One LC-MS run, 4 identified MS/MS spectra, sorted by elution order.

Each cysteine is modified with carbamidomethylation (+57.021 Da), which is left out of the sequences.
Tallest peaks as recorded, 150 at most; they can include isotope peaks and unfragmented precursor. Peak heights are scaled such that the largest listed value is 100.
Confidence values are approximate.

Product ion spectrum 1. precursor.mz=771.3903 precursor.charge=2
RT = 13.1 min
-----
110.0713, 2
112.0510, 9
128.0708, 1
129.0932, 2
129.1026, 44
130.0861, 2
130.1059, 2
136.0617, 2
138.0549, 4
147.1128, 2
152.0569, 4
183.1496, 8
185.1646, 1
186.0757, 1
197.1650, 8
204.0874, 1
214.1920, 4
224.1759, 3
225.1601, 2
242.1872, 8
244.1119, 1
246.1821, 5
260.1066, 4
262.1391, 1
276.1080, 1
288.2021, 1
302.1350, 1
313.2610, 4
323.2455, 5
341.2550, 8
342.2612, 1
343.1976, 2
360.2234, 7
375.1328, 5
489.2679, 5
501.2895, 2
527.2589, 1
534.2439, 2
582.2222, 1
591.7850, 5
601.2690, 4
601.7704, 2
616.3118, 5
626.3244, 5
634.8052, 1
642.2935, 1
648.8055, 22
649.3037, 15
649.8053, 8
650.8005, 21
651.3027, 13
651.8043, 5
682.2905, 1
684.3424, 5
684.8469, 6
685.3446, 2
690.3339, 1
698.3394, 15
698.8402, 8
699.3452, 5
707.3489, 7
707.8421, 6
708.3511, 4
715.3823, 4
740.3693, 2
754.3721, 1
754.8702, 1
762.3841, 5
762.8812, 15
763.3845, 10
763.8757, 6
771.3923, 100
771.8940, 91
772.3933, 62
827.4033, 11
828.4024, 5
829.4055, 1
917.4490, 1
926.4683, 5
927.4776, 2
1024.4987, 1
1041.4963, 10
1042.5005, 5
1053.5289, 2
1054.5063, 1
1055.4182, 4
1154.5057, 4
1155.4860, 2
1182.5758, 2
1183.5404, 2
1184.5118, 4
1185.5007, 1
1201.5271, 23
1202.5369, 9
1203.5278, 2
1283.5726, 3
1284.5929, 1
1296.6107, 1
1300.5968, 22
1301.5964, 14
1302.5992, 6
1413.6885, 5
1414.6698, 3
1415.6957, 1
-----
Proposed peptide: KIVCDVSNHENVK
P(correct): 0.99
Source protein: SDR family oxidoreductase (GPY51_13135, A0A6L9JPQ6)
Protein positions: 56-68
Ion assignments:
771.39 → precursor^2
771.89 → precursor^2 M+1
772.39 → precursor^2 M+2
129.10 → y1-H2O
1201.53 → y10
648.81 → b11^2
1300.60 → y11
650.80 → y11^2
762.88 → precursor-NH3^2
698.34 → b12^2
649.30 → b11^2 M+1
1301.60 → y11 M+1
651.30 → y11^2 M+1
827.40 → y7
763.38 → precursor-NH3^2 M+1
1041.50 → y9
1202.54 → y10 M+1
649.81 → b11^2 M+2
698.84 → b12^2 M+1
341.26 → b3
242.19 → b2
707.35 → y12^2
360.22 → y3
763.88 → precursor-NH3^2 M+2
707.84 → y12^2 M+1
1302.60 → y11 M+2
926.47 → y8
1042.50 → y9 M+1
828.40 → y7 M+1
762.38 → precursor-H2O^2
626.32 → y5
651.80 → y11^2 M+2
591.79 → b10^2
489.27 → y4
699.35 → b12^2 M+2
616.31 → b5
246.18 → y2
323.25 → b3-H2O
375.13 → int. VCD
1413.69 → y12
601.27 → y10^2
214.19 → a2
708.35 → y12^2 M+2
313.26 → a3
1184.51 → y10-NH3
260.11 → int. VC
715.38 → b6
1283.57 → y11-NH3
224.18 → b2-H2O
1414.67 → y12 M+1
927.48 → y8 M+1
1182.58 → b10
110.07 → imm(H)
147.11 → y1
1053.53 → b9
1203.53 → y10 M+2
225.16 → b2-NH3
343.20 → y3-NH3
601.77 → y10^2 M+1
130.09 → y1-NH3
130.11 → y1-H2O M+1
740.37 → y6
501.29 → b4
1185.50 → y10-NH3 M+1
1284.59 → y11-NH3 M+1
1296.61 → b11
302.14 → int. DVS
1415.70 → y12 M+2
642.29 → y11-NH3^2
829.41 → y7 M+2
342.26 → b3 M+1
527.26 → b9^2

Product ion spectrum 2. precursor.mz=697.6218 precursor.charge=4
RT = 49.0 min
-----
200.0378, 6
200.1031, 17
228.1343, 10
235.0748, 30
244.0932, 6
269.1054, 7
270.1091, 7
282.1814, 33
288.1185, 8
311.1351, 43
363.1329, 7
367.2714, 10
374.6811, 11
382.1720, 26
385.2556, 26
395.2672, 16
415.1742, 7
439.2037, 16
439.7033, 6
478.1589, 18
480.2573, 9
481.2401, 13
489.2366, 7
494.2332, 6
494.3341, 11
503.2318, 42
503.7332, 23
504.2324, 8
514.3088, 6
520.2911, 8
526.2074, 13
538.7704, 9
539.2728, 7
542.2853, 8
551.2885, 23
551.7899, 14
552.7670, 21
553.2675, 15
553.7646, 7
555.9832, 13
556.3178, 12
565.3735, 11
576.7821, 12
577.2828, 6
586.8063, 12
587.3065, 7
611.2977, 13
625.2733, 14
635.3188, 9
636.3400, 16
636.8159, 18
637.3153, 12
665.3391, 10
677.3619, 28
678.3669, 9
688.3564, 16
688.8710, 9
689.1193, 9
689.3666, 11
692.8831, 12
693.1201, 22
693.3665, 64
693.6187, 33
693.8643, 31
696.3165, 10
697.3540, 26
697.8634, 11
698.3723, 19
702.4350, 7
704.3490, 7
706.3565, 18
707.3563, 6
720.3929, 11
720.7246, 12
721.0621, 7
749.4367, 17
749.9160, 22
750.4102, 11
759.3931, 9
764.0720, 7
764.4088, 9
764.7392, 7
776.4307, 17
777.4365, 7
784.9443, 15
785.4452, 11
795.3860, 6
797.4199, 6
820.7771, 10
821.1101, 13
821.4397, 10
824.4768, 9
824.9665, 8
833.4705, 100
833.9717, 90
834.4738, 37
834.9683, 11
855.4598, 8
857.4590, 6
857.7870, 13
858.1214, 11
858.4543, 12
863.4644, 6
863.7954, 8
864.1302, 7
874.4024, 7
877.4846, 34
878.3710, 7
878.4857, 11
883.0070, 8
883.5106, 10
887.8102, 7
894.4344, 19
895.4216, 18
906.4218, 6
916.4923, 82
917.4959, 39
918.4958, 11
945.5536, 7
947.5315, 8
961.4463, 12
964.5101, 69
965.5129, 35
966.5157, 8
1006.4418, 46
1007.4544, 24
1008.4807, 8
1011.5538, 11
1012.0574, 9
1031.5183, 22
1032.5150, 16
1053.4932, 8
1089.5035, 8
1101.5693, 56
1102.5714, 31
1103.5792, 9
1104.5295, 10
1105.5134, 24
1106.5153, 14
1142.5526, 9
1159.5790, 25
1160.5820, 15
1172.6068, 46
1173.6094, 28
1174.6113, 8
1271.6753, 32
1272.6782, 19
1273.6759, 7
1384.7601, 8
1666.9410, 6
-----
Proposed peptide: QAQAVMHEQVPALIVAHSTVYEPIR
P(correct): 0.99
Source protein: ABC transporter substrate-binding protein (GPY51_08030, A0A6L9JHH2)
Protein positions: 489-513
Ion assignments:
833.47 → y15^2
833.97 → y15^2 M+1
964.51 → y8
693.37 → precursor-NH3^4
1101.57 → y9
1006.44 → b9-NH3
1172.61 → y10
311.14 → b3-NH3
503.23 → b9-H2O^2
834.47 → y15^2 M+2
965.51 → y8 M+1
877.48 → y7
282.18 → int. PAL
693.62 → precursor-NH3^4 M+1
1271.68 → y11
1102.57 → y9 M+1
693.86 → precursor-NH3^4 M+2
677.36 → y5
1173.61 → y10 M+1
385.26 → y3
382.17 → b4-NH3
1007.45 → b9-NH3 M+1
1105.51 → b10-NH3
503.73 → b9-H2O^2 M+1
551.29 → y9^2
693.12 → precursor-H2O^4
552.77 → b10-H2O^2
1272.68 → y11 M+1
636.82 → b12-H2O^2
200.10 → b2
776.43 → y6
395.27 → int. PALI
439.20 → b8-H2O^2
636.34 → y11^2
553.27 → b10-H2O^2 M+1
784.94 → y14^2
1106.52 → b10-NH3 M+1
551.79 → y9^2 M+1
481.24 → b5-NH3
555.98 → y15^3
821.11 → y22^3 M+1
526.21 → int. MHEQ
611.30 → b6-H2O
692.88 → y12^2
586.81 → y10^2
637.32 → b12-H2O^2 M+1
556.32 → y15^3 M+1
720.72 → y19^3 M+1
834.97 → y15^2 M+3
878.49 → y7 M+1
494.33 → int. PALIV
785.45 → y14^2 M+1
374.68 → b7-H2O^2
720.39 → y19^3
1011.55 → y18^2
565.37 → int. PALIVA
883.51 → y16^2 M+1
1104.53 → b10-H2O
821.44 → y22^3 M+2
820.78 → y22^3
228.13 → int. QV
480.26 → b5-H2O
1103.58 → y9 M+2
1012.06 → y18^2 M+1
764.41 → y20^3 M+1
678.37 → y5 M+1
1174.61 → y10 M+2
1384.76 → y12
863.80 → y23^3 M+1
504.23 → b9-H2O^2 M+2
542.29 → y9-H2O^2
883.01 → y16^2
966.52 → y8 M+2
269.11 → int. MH
489.24 → int. VYEP
1273.68 → y11 M+2
777.44 → y6 M+1
553.76 → b10-H2O^2 M+2
764.74 → y20^3 M+2
587.31 → y10^2 M+1
721.06 → y19^3 M+2
864.13 → y23^3 M+2
764.07 → y20^3
863.46 → y23^3
439.70 → b8-H2O^2 M+1
494.23 → int. HEQV

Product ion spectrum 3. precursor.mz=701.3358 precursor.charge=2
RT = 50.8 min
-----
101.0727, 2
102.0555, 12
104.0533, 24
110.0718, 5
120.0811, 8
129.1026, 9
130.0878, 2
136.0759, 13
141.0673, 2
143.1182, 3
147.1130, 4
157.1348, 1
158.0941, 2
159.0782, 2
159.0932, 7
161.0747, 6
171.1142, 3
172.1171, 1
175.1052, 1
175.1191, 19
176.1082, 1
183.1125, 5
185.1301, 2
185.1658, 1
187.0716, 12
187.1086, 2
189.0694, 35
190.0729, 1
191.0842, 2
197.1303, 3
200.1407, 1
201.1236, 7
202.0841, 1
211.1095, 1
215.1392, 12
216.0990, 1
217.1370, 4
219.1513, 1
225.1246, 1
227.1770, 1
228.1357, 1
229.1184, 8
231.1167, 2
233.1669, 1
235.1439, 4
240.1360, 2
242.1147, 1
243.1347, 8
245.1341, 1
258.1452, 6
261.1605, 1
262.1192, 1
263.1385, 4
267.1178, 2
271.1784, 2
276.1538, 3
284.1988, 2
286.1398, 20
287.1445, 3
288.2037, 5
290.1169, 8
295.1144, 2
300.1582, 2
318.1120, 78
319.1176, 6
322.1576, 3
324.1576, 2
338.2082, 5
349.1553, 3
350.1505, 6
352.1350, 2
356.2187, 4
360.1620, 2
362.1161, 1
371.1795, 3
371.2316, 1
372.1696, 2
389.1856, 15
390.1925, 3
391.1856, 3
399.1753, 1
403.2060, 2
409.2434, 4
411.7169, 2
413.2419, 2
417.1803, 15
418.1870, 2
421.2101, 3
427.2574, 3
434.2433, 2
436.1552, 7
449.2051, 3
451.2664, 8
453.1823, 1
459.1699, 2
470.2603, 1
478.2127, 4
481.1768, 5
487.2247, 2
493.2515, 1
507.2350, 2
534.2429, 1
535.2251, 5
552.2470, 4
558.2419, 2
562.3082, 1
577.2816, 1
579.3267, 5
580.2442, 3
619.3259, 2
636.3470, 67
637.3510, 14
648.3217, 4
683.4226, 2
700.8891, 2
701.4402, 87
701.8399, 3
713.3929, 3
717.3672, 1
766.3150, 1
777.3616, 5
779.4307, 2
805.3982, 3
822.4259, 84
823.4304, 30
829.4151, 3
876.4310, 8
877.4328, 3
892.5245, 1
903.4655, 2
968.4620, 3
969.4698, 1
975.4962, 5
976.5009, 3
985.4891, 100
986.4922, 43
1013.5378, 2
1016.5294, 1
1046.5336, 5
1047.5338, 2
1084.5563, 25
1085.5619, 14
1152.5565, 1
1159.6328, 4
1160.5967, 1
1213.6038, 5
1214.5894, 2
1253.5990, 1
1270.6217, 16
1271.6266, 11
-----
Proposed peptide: MGEVYWGQYIR
P(correct): 0.99
Source protein: tRNA threonylcarbamoyladenosine biosynthesis protein TsaB (tsaB, A0A6L9JL79)
Protein positions: 121-131
Ion assignments:
985.49 → y7
822.43 → y6
318.11 → b3
636.35 → y5
986.49 → y7 M+1
189.07 → b2
823.43 → y6 M+1
1084.56 → y8
104.05 → imm(M)
286.14 → int. GEV
175.12 → y1
1270.62 → y10
417.18 → b4
389.19 → a4
1085.56 → y8 M+1
637.35 → y5 M+1
136.08 → imm(Y)
102.06 → imm(E)
187.07 → int. GE
1271.63 → y10 M+1
229.12 → int. EV
451.27 → y3
290.12 → a3
201.12 → int. EV-CO
159.09 → imm(W)
319.12 → b3 M+1
350.15 → int. YW
161.07 → a2
579.33 → y4
1213.60 → y9
535.23 → int. YWGQ
288.20 → y2
552.25 → a5
235.14 → int. VY-CO
263.14 → int. VY
805.40 → y6-NH3
449.21 → int. GEVY
580.24 → b5
349.16 → int. GQY
322.16 → int. YW-CO
390.19 → a4 M+1
968.46 → y7-NH3
287.14 → int. GEV M+1
434.24 → y3-NH3
158.09 → y1-NH3
101.07 → imm(Q)
1214.59 → y9 M+1
619.33 → y5-NH3
403.21 → y6-NH3^2
418.19 → b4 M+1
372.17 → int. WGQ
271.18 → y2-NH3
159.08 → int. GE-CO
411.72 → y6^2
493.25 → y7^2
190.07 → b2 M+1
1253.60 → y10-NH3
211.11 → int. EV-H2O
969.47 → y7-NH3 M+1

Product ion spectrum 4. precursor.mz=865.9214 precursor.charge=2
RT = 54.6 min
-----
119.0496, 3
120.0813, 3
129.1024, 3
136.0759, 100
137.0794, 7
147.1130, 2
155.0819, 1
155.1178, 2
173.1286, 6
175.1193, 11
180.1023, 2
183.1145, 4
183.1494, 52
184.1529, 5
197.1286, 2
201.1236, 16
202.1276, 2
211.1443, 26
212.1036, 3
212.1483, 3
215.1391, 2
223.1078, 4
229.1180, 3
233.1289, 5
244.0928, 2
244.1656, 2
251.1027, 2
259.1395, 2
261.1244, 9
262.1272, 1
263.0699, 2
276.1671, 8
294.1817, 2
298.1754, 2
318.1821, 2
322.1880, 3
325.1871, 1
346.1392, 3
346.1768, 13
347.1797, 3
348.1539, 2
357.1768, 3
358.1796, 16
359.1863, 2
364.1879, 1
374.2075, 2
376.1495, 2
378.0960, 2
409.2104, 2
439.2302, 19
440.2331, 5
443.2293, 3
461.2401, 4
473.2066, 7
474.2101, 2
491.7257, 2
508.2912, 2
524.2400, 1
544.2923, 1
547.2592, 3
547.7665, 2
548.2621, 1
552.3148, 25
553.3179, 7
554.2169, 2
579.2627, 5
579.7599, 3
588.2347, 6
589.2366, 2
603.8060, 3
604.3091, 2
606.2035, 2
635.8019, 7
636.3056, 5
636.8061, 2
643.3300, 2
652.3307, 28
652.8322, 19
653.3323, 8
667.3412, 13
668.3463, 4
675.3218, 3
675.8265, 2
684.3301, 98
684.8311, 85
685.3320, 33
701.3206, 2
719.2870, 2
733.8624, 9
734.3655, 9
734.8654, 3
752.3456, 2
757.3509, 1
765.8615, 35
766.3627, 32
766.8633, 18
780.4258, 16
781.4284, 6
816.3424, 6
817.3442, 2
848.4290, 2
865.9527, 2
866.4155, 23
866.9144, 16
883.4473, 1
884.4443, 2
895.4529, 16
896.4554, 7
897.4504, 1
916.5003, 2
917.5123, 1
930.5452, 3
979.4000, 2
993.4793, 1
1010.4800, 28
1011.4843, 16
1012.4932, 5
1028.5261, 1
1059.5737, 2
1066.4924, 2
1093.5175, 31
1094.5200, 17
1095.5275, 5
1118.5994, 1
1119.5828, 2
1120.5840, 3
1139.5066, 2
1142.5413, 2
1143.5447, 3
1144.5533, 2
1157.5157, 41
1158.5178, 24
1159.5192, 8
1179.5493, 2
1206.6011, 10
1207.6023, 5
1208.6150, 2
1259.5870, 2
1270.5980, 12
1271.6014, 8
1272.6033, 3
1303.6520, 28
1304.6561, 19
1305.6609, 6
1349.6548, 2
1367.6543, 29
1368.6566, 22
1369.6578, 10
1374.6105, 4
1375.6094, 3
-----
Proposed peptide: LSYPIM[+15.9949]DDLDIYTR
P(correct): 0.99
Source protein: Outer membrane protein A (ompA, A0A6L9JDQ2)
Protein positions: 111-124
Ion assignments:
136.08 → imm(Y)
684.33 → y11^2
684.83 → y11^2 M+1
183.15 → int. PI-CO
1157.52 → y9
765.86 → y12^2
685.33 → y11^2 M+2
766.36 → y12^2 M+1
1093.52 → y9-CH4SO
1367.65 → y11
1010.48 → y8
1303.65 → y11-CH4SO
652.33 → y11-CH4SO^2
211.14 → int. PI
552.31 → y4
1158.52 → y9 M+1
1368.66 → y11 M+1
652.83 → y11-CH4SO^2 M+1
439.23 → y3
1304.66 → y11-CH4SO M+1
766.86 → y12^2 M+2
1094.52 → y9-CH4SO M+1
1011.48 → y8 M+1
780.43 → y6
895.45 → y7
201.12 → b2
358.18 → int. PIM[+15.9949]
667.34 → y5
346.18 → b3-H2O
1270.60 → y10
175.12 → y1
1369.66 → y11 M+2
1206.60 → y10-CH4SO
261.12 → int. YP
734.37 → y12-CH4SO^2 M+1
733.86 → y12-CH4SO^2
653.33 → y11-CH4SO^2 M+2
276.17 → y2
1271.60 → y10 M+1
1159.52 → y9 M+2
137.08 → imm(Y) M+1
553.32 → y4 M+1
896.46 → y7 M+1
635.80 → y10^2
473.21 → int. PIM[+15.9949]D
1305.66 → y11-CH4SO M+2
588.23 → int. PIM[+15.9949]DD
781.43 → y6 M+1
173.13 → a2
233.13 → int. YP-CO
1207.60 → y10-CH4SO M+1
184.15 → int. PI-CO M+1
1012.49 → y8 M+2
1095.53 → y9-CH4SO M+2
579.26 → y9^2
440.23 → y3 M+1
636.31 → y10^2 M+1
668.35 → y5 M+1
223.11 → int. SY-CO
461.24 → b4
183.11 → b2-H2O
579.76 → y9^2 M+1
675.32 → y11-H2O^2
212.15 → int. PI M+1
734.87 → y12-CH4SO^2 M+2
603.81 → y10-CH4SO^2
443.23 → b4-H2O
1272.60 → y10 M+2
547.26 → y9-CH4SO^2
347.18 → b3-H2O M+1
374.21 → int. YPI
359.19 → int. PIM[+15.9949] M+1
675.83 → y11-H2O^2 M+1
604.31 → y10-CH4SO^2 M+1
259.14 → y2-NH3
636.81 → y10^2 M+2
547.77 → y9-CH4SO^2 M+1
376.15 → int. IM[+15.9949]D
378.10 → int. M[+15.9949]DD
348.15 → int. SYP
589.24 → int. PIM[+15.9949]DD M+1
1139.51 → y9-H2O
701.32 → int. PIM[+15.9949]DDL
1208.62 → y10-CH4SO M+2
251.10 → int. SY
202.13 → b2 M+1
263.07 → int. M[+15.9949]D
474.21 → int. PIM[+15.9949]D M+1
364.19 → b3
757.35 → y12-NH3^2
262.13 → int. YP M+1
897.45 → y7 M+2
548.26 → y9-CH4SO^2 M+2
Likely co-fragmented peptide: DLQACMQNNFSVFR (2+, m/z 865.39): b2 229.12, y2 322.19, b3 357.18, y4 508.29, b6 719.29, y7 883.45, y9 1142.54

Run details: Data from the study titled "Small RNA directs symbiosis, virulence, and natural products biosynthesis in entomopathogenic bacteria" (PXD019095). The sample comes from Photorhabdus laumondii. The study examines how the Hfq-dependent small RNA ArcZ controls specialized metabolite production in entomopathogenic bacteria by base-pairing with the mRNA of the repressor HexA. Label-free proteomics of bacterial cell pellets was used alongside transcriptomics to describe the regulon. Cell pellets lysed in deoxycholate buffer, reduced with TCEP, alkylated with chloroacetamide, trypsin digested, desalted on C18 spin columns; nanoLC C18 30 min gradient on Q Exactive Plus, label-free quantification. The protease used was trypsin.